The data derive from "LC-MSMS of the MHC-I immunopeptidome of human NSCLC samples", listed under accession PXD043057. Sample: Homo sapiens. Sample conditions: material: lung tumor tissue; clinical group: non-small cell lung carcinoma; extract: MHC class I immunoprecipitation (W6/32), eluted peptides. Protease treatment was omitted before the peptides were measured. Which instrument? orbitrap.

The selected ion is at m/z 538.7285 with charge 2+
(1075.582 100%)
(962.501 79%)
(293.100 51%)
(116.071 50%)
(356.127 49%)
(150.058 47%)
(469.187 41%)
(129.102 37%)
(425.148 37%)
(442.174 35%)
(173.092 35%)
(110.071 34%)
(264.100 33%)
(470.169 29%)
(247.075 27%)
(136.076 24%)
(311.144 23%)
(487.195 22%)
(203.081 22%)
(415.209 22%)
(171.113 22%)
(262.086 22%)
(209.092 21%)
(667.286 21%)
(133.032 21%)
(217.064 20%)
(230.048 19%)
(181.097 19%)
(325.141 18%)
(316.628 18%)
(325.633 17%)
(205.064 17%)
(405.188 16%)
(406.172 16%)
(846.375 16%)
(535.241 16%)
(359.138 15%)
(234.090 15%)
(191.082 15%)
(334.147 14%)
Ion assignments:
- 150.058: y1
- 209.092: b2-NH3
- 247.075: y2-NH3
- 264.100: y2
- 356.127: b3-NH3
- 359.138: internal PM(+15.99)N
- 469.187: b4-H2O
- 470.169: b4-NH3
- 487.195: b4
- 667.286: b6-H2O
Candidate: QPM(+15.99)NPTQNM, 90%
Mods: oxidation on M3 | Elemental formula: C42H69N13O16S2 | Precursor mass error: -0.2 ppm | Explained intensity: 26% | Bonds covered: 3 of 8 | Protein: Caprin-1 (CAPRIN1, Q14444) | Location: 393-401 | Species: Homo sapiens | Measured neutral mass: 1075.442 Da